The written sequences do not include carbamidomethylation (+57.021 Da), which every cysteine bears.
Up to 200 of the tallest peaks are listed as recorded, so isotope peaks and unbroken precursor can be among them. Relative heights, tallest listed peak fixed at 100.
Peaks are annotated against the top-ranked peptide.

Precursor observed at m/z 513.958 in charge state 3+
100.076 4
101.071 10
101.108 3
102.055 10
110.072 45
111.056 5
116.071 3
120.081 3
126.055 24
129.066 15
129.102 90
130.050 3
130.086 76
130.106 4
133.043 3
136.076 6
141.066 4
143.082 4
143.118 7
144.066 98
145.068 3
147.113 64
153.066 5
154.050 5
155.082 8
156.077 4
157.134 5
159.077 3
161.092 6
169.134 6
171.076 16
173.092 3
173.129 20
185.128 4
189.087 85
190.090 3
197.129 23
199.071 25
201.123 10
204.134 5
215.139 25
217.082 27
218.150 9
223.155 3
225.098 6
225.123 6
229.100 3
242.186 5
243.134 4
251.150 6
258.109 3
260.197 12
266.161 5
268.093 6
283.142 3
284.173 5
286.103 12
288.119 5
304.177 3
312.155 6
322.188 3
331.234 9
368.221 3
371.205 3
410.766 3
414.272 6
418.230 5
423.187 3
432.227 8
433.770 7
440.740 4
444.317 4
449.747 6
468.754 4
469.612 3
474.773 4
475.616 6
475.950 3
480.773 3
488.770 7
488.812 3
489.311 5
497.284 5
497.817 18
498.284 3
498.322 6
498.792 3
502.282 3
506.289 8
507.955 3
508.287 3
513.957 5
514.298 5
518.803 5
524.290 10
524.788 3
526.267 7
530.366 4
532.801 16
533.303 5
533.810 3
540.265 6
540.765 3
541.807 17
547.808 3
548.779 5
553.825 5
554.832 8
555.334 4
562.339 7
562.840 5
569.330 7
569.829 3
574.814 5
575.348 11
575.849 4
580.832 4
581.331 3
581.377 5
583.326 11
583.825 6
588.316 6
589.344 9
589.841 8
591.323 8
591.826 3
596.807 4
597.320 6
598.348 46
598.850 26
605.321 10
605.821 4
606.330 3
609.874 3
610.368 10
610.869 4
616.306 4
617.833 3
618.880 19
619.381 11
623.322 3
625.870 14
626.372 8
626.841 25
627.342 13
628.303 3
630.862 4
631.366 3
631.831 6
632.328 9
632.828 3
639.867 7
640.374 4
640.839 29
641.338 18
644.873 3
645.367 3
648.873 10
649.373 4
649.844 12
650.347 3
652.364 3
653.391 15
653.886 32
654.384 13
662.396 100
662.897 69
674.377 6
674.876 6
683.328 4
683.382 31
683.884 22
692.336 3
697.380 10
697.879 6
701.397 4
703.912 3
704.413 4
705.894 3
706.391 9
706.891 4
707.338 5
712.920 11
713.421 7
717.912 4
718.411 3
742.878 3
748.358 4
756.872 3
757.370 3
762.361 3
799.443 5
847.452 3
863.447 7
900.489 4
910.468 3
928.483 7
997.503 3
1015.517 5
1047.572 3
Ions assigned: 147.113 [y1 +K] | 260.197 [y2 +L] | 331.234 [y3 +A] | 444.317 [y4 +L] | 581.377 [y5 +H] | 497.817 [y8++ +TRR] | 562.339 [y9++ +E] | 618.880 [y10++ +L] | 662.396 [y11++ +S] | 712.920 [y12++ +T] | 475.616 [y12+++] | 217.082 [b2 +DT] | 548.779 [b9++] | 605.321 [b10++ +L] | 640.839 [b11++ +A] | 697.380 [b12++ +L] | 129.102 [y1-H2O] | 130.086 [y1-NH3] | 242.186 [y2-H2O] | 488.812 [y8-H2O++] | 553.825 [y9-NH3++] | 609.874 [y10-H2O++] | 610.368 [y10-NH3++] | 653.391 [y11-H2O++] | 653.886 [y11-NH3++] | 703.912 [y12-H2O++] | 704.413 [y12-NH3++] | 199.071 [b2-H2O] | 286.103 [b3-H2O] | 540.265 [b9-NH3++] | 596.807 [b10-NH3++] | 631.831 [b11-H2O++] | 632.328 [b11-NH3++] | 189.087 [a2] | 507.955 [precursor-H2O+++] | 508.287 [precursor-NH3+++] | 513.957 [precursor+++] | 157.134 [int LA-CO] | 173.129 [int SL-CO] | 185.128 [int LA] | 201.123 [int SL] | 215.139 [int LE-CO] | 223.155 [int HL-CO] | 225.123 [int LE-H2O] | 243.134 [int LE] | 251.150 [int HL] | 322.188 [int HLA] | 101.108 [immonium K] | 102.055 [immonium E] | 110.072 [immonium H] | 130.106 [y1-H2O isotope] | 190.090 [a2 isotope] | 475.950 [y12+++ isotope] | 498.322 [y8++ isotope] | 540.765 [b9-NH3++ isotope] | 562.840 [y9++ isotope] | 605.821 [b10++ isotope] | 610.869 [y10-NH3++ isotope] | 619.381 [y10++ isotope] | 632.828 [b11-NH3++ isotope] | 641.338 [b11++ isotope] | 654.384 [y11-NH3++ isotope] | 662.897 [y11++ isotope] | 697.879 [b12++ isotope] | 713.421 [y12++ isotope]
Potential peptides:
  DTSLETRRHLALK [99%]
Modified residues: none; Elemental formula: C65H114N22O21; Calculated monoisotopic mass: 1538.8529 Da; Bonds covered: 10 of 12; Protein's organism: Mus musculus; Precursor neutral mass: 1538.852 Da; Stretches of unproven order: T6-R8

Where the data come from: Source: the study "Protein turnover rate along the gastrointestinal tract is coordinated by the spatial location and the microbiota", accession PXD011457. The sample analysed here came from Mus musculus. The sample: fraction: SAX fraction pH 11. Digestion enzyme: trypsin. For these spectra the fragmentation method was HCD.